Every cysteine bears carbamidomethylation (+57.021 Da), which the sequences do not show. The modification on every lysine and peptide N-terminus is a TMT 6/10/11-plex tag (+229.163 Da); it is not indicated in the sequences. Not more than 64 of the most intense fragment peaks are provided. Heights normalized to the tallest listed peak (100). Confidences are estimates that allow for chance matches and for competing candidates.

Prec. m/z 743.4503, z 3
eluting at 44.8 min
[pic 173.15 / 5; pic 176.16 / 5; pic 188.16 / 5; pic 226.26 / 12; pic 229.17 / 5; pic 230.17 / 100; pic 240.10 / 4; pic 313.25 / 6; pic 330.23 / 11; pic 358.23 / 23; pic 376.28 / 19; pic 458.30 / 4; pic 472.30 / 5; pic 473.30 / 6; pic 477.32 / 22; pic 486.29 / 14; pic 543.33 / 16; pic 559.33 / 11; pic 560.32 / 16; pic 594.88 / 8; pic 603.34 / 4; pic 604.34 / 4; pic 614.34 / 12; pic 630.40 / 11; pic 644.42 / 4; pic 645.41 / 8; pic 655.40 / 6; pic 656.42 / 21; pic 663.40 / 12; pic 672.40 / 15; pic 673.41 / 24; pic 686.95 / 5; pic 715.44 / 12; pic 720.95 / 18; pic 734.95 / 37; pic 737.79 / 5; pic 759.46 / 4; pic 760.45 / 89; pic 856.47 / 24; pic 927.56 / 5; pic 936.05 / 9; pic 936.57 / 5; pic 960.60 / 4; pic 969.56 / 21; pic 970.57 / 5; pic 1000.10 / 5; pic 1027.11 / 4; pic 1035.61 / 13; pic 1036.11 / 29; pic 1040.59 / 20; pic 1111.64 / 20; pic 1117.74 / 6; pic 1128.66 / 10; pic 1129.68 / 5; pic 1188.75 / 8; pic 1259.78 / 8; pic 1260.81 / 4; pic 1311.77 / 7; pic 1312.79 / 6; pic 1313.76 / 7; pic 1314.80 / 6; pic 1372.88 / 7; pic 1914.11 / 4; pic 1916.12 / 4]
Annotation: y1 = 376.28, y2 = 477.32, y3 = 663.40, y4 = 760.45, y6 = 1188.75, y6²⁺ = 594.88, y7 = 1259.78, y7²⁺ = 630.40, y8 = 1372.88, y8²⁺ = 686.95, y12²⁺ = 936.05, b1 = 358.23, b2 = 486.29, b3 = 614.34, b5 = 856.47, b6 = 969.56, b7 = 1040.59, b8 = 1111.64, b9²⁺ = 734.95, y12-NH3²⁺ = 927.56, a1 = 330.23, a2 = 458.30, prec-NH3³⁺ = 737.79, cleaved tag = 230.17
Proposed peptide: QQQEILAAKPWTK
Match probability: 0.99
Mods: only the fixed ones
Molecular formula: C94[13C]12H173N22[15N]3O26
Calculated mass: 2227.3297 Da
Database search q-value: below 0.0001
Organism: Homo sapiens
Observed mass: 2227.329 Da

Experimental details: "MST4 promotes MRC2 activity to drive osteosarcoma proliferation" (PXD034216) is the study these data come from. The sample analysed here came from Homo sapiens. Recorded for this sample: strain: SaOS-2; material: osteosarcoma cells; tmt mix: MST4 overexpression and empty vector control, three replicates each. Cleaved with trypsin. Fragment spectra were generated by HCD and measured on Orbitrap Fusion.